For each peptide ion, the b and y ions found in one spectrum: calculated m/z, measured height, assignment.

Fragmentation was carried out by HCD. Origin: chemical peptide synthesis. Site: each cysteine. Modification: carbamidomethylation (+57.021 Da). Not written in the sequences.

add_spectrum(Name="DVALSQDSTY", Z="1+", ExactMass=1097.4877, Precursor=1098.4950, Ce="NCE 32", ions=[(286.140, 100, "b3"), (215.103, 33, "b2"), (399.224, 25, "b4"), (486.256, 12, "b5"), (283.129, 5, "y2"), (700.278, 5, "y6"), (613.246, 4, "y5"), (729.341, 4, "b7"), (182.081, 2, "y1"), (614.314, 2, "b6")])

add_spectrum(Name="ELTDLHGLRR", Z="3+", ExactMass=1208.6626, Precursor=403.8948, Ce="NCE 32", ions=[(376.238, 100, "y6 2+"), (484.275, 87, "y8 2+"), (433.751, 50, "y7 2+"), (319.696, 42, "y5 2+"), (175.119, 40, "y1"), (501.326, 14, "y4"), (251.166, 10, "y4 2+"), (540.817, 7, "y9 2+"), (638.385, 3, "y5"), (243.134, 2, "b2"), (331.220, 2, "y2"), (444.304, 1, "y3")])

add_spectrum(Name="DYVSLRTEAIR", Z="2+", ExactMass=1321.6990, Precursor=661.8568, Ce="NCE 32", ions=[(604.343, 100, "y10 2+"), (175.119, 38, "y1"), (279.098, 28, "b2"), (359.240, 14, "y3"), (589.330, 9, "y5"), (1148.595, 8, "b10"), (964.473, 7, "b8"), (1035.510, 7, "b9"), (378.166, 5, "b3"), (522.812, 4, "y9 2+"), (473.277, 3, "y8 2+"), (288.203, 2, "y2"), (429.761, 2, "y7 2+"), (465.198, 2, "b4"), (488.283, 2, "y4"), (734.383, 2, "b6"), (373.219, 1, "y6 2+")])

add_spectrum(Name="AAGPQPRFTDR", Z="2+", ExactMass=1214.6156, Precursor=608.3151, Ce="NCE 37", ions=[(175.119, 100, "y1"), (1041.511, 53, "b10"), (537.278, 14, "y9 2+"), (143.081, 11, "b2"), (396.212, 8, "y6 2+"), (538.262, 8, "y4"), (200.103, 6, "b3"), (290.146, 6, "y2"), (508.767, 6, "y8 2+"), (572.797, 6, "y10 2+"), (678.368, 6, "b7"), (297.156, 3, "b4"), (391.194, 3, "y3"), (425.214, 3, "b5")])

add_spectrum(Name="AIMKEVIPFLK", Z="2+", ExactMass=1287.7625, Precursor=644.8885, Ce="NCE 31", ions=[(504.318, 100, "y4"), (845.513, 65, "y7"), (185.128, 43, "b2"), (552.828, 40, "y9 2+"), (973.608, 40, "y8"), (785.459, 38, "b7"), (147.113, 31, "y1"), (1029.580, 29, "b9"), (260.197, 28, "y2"), (1104.649, 28, "y9"), (487.308, 25, "y8 2+"), (716.471, 22, "y6"), (672.375, 18, "b6"), (573.307, 15, "b5"), (617.402, 14, "y5")])

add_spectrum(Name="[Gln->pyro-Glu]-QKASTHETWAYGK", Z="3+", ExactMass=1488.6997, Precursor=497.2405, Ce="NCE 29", ions=[(625.794, 100, "y11 2+"), (147.113, 95, "y1"), (240.134, 64, "b2"), (204.134, 55, "y2"), (725.362, 53, "y6"), (590.275, 49, "y10 2+"), (438.235, 42, "y4"), (624.314, 39, "y5"), (367.198, 37, "y3"), (383.180, 37, "b7 2+"), (496.235, 34, "y8 2+"), (854.404, 32, "y7"), (636.310, 29, "b6"), (318.659, 28, "b6 2+"), (311.171, 25, "b3"), (433.704, 22, "b8 2+"), (765.353, 18, "b7"), (1123.517, 17, "b10"), (562.262, 11, "b10 2+")])

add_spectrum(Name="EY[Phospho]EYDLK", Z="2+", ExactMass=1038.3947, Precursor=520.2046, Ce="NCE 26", ions=[(260.197, 100, "y2"), (375.224, 45, "y3"), (147.113, 35, "y1"), (538.287, 32, "y4"), (667.330, 20, "y5"), (373.080, 8, "b2"), (910.359, 8, "y6"), (780.212, 7, "b5"), (502.122, 4, "b3")])

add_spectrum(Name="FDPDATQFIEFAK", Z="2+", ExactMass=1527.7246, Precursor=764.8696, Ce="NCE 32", ions=[(633.822, 100, "y11 2+"), (983.520, 40, "y8"), (1054.557, 38, "y9"), (754.413, 37, "y6"), (1169.584, 33, "y10"), (494.261, 30, "y4"), (882.472, 28, "y7"), (1266.636, 28, "y11"), (365.218, 27, "y3"), (147.113, 23, "y1"), (263.103, 23, "b2"), (607.345, 21, "y5"), (218.150, 19, "y2"), (546.219, 7, "b5"), (647.267, 3, "b6"), (1381.663, 3, "y12"), (360.155, 2, "b3"), (691.335, 2, "y12 2+"), (775.326, 2, "b7"), (475.182, 1, "b4")])

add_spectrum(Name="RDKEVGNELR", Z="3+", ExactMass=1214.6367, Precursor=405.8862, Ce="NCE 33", ions=[(588.310, 100, "y5"), (175.119, 47, "y1"), (529.273, 39, "b4"), (400.230, 37, "b3"), (417.246, 29, "y3"), (531.289, 28, "y4"), (288.203, 27, "y2"), (272.135, 22, "b2"), (687.378, 22, "y6"), (265.140, 18, "b4 2+"), (530.275, 10, "y9 2+"), (685.363, 9, "b6"), (314.674, 6, "b5 2+"), (628.341, 3, "b5"), (799.406, 3, "b7"), (816.421, 3, "y7"), (343.185, 2, "b6 2+")])

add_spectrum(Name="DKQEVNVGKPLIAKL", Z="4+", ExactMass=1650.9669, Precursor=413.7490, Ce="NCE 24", ions=[(526.845, 100, "y10 2+"), (501.230, 81, "b4"), (420.289, 53, "y8 2+"), (469.823, 47, "y9 2+"), (654.455, 35, "y6"), (331.234, 16, "y3"), (839.571, 14, "y8"), (132.102, 13, "y1"), (600.299, 13, "b5"), (327.731, 12, "y6 2+"), (260.197, 9, "y2"), (714.342, 9, "b6"), (444.318, 8, "y4"), (251.119, 7, "b4 2+"), (244.129, 6, "b2"), (357.674, 6, "b6 2+"), (372.188, 6, "b3"), (300.653, 4, "b5 2+"), (407.209, 3, "b7 2+"), (222.663, 2, "y4 2+"), (313.551, 2, "y9 3+"), (351.566, 2, "y10 3+"), (391.779, 2, "y7 2+"), (557.402, 2, "y5"), (576.379, 2, "y11 2+"), (604.835, 2, "b11 2+"), (384.589, 1, "y11 3+"), (782.550, 1, "y7")])